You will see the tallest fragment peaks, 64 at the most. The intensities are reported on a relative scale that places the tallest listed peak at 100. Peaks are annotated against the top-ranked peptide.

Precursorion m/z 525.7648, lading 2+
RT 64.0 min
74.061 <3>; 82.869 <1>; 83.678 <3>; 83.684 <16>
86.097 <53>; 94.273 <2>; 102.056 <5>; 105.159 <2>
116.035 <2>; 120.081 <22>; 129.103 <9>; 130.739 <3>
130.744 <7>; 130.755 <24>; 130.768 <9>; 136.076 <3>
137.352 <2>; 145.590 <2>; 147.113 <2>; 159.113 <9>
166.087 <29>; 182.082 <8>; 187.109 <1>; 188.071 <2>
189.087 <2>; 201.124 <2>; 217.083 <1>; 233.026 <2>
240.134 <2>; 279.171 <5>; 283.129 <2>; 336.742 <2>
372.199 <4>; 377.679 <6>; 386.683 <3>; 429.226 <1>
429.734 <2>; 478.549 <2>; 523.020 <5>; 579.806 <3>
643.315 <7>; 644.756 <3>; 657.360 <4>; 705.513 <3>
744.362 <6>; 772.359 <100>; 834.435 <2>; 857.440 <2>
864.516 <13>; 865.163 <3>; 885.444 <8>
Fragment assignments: y1 at 166.087 | y2 at 279.171 | b3 at 372.199 | b6 at 643.315 | b7 at 772.359 | b7++ at 386.683 | b8 at 885.444 | b7-H2O++ at 377.679 | a7 at 744.362 | internal SE-CO at 189.087 | internal SE at 217.083 | immonium L/I at 86.097 | immonium E at 102.056 | immonium F at 120.081
Top candidate: SQRSPSELF
Probability correct: 0.98
Other contenders: none
PTMs: none; Precursor error: +0.8 ppm; Share of listed intensity explained: 61%; Source protein: Thyroid hormone receptor-associated protein 3 (THRAP3, Q9Y2W1); Residues: 619-627; Neutral mass: 1049.515 Da; Residues the ladder does not order: S1-R3, S4-S6

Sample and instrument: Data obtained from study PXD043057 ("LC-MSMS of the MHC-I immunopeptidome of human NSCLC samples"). This sample is of Homo sapiens origin. Sample conditions: material: lung tumor tissue; clinical group: non-small cell lung carcinoma; extract: MHC class I immunoprecipitation (W6/32), eluted peptides. There was no protease digestion in this experiment. Analysis was carried out on orbitrap.